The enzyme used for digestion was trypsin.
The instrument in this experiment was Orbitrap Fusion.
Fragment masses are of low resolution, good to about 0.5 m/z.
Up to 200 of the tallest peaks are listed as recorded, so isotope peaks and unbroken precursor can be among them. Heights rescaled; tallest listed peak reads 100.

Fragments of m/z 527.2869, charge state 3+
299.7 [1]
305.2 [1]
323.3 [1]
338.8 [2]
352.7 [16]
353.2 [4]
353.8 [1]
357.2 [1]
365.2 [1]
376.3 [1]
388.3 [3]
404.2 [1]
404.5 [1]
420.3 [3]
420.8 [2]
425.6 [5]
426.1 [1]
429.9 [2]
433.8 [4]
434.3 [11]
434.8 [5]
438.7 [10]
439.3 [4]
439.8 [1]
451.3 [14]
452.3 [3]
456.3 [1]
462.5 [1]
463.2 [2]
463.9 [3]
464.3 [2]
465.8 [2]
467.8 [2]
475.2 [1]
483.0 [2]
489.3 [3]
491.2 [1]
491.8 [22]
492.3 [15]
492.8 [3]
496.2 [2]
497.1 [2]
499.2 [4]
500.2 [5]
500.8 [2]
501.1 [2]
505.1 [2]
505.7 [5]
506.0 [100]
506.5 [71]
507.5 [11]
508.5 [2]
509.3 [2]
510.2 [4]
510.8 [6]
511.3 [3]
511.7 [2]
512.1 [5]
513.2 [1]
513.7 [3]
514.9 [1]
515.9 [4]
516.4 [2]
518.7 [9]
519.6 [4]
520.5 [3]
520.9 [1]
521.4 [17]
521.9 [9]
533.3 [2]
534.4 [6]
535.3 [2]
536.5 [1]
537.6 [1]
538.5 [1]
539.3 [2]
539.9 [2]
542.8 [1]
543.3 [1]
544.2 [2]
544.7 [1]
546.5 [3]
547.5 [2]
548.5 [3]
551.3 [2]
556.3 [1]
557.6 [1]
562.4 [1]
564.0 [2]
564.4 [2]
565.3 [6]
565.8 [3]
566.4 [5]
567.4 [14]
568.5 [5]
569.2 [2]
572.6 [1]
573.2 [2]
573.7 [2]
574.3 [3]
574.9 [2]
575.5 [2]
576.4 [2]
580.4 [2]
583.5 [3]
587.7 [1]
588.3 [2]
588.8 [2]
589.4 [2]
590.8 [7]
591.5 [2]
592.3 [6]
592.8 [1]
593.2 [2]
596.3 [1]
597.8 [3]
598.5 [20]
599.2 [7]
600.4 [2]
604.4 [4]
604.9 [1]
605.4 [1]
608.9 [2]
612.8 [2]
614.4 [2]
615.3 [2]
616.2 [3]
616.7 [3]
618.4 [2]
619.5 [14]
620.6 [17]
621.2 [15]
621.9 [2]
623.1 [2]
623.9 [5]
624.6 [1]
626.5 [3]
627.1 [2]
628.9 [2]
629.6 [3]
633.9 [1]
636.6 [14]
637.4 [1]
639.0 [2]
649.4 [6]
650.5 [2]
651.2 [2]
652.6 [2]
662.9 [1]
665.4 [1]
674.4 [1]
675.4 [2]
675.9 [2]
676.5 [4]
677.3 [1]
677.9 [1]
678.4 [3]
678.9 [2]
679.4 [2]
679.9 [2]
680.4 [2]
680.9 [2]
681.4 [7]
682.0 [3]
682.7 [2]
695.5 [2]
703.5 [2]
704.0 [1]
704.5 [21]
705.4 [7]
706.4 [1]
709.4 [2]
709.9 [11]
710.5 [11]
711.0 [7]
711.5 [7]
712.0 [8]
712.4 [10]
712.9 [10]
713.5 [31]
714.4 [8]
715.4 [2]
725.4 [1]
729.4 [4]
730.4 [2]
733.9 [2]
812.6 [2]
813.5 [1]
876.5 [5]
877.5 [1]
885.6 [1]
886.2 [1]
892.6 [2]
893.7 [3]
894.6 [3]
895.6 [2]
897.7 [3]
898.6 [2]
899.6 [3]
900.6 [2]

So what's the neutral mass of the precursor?
Applying (m/z − 1.00728) × 3 yields 1578.839 Da.

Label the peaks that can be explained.
451.3: y1
598.5: y2
713.5: y3
876.5: y4
438.7: y4 2+
567.4: b2
704.5: b3
352.7: b3 2+
491.8: b5 2+
434.3: b4 2+ or y1-NH3
521.4: prec-H2O 3+
452.3: y1 M+1
568.5: b2 M+1
705.4: b3 M+1
714.4: y3 M+1
877.5: y4 M+1

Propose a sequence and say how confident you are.
(+304.21)-VYHYDM(+15.99)K(+304.21) (confidence 99%)

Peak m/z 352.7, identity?
The ion b3 2+ gives the peak at m/z 352.7; it corresponds to the first 3 residues (VYH), charge 2+.

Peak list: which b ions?
b2, b3 and b5.

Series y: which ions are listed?
y1, y2, y3 and y4.